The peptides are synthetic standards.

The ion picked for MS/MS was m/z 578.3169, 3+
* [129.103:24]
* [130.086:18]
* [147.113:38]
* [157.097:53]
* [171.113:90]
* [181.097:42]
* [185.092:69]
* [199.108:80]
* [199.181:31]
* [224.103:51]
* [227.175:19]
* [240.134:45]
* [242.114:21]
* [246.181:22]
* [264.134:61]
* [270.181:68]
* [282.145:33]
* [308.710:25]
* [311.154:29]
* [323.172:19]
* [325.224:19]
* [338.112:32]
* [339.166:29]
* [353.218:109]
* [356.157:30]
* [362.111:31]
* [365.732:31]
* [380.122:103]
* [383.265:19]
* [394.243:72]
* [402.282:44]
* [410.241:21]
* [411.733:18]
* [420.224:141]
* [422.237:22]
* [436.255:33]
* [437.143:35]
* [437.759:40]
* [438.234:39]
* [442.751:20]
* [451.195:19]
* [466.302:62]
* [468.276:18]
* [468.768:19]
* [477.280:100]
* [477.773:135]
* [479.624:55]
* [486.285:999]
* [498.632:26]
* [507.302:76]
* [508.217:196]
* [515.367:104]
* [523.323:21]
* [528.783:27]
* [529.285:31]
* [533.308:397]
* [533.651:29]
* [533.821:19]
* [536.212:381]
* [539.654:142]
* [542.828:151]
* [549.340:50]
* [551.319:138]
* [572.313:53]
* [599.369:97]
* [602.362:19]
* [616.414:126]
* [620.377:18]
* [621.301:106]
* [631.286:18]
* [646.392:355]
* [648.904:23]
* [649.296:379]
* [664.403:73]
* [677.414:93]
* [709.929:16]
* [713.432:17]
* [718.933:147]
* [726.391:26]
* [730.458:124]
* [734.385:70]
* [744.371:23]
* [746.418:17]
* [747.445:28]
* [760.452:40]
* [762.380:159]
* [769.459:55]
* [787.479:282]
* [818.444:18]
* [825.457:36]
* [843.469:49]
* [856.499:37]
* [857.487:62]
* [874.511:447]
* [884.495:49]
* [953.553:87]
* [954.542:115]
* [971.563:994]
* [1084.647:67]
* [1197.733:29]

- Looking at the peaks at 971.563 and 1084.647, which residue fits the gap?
  It works out to 113.084, which fits leucine or isoleucine (L/I) (residue mass 113.084).

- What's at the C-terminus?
  K (lysine).

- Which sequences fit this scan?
  PTT[+79.9663]GVILPSGNTLRVK, 98%

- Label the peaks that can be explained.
  147.113: y1, 246.181: y2, 402.282: y3, 515.367: y4, 616.414: y5, 308.710: y5²⁺, 730.458: y6, 365.732: y6²⁺, 787.479: y7, 394.243: y7²⁺, 874.511: y8, 437.759: y8²⁺, 971.563: y9, 486.285: y9²⁺, 1084.647: y10, 542.828: y10²⁺, 1197.733: y11, 599.369: y11²⁺, 648.904: y12²⁺, 677.414: y13²⁺, 818.444: y15²⁺, 199.108: b2, 380.122: b3, 437.143: b4, 536.212: b5, 649.296: b6, 762.380: b7, 129.103: y1-H2O, 130.086: y1-NH3, 713.432: y6-NH3, 856.499: y8-H2O, 857.487: y8-NH3, 953.553: y9-H2O, 954.542: y9-NH3, 477.280: y9-H2O²⁺, 477.773: y9-NH3²⁺, 533.821: y10-H2O²⁺, 718.933: y14-H3PO4²⁺, 181.097: b2-H2O, 282.145: b3-H3PO4, 362.111: b3-H2O, 339.166: b4-H3PO4, 438.234: b5-H3PO4, 551.319: b6-H3PO4, 631.286: b6-H2O, 664.403: b7-H3PO4, 171.113: a2, 508.217: a5, 621.301: a6, 734.385: a7, 572.313: precursor-H2O³⁺, 157.097: GV internal, 185.092: PS internal, 199.181: IL-CO internal, 224.103: PSG-H2O internal, 227.175: IL internal, 242.114: PSG internal, 270.181: GVI internal, 338.112: T[+79.9663]GV internal, 356.157: PSGN internal, 383.265: GVIL internal, 451.195: T[+79.9663]GVI internal

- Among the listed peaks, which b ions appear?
  b2, b3, b4, b5, b6 and b7.

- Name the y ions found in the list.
  y1, y2, y3, y4, y5, y6, y7, y8, y9, y10, y11, y12, y13 and y15.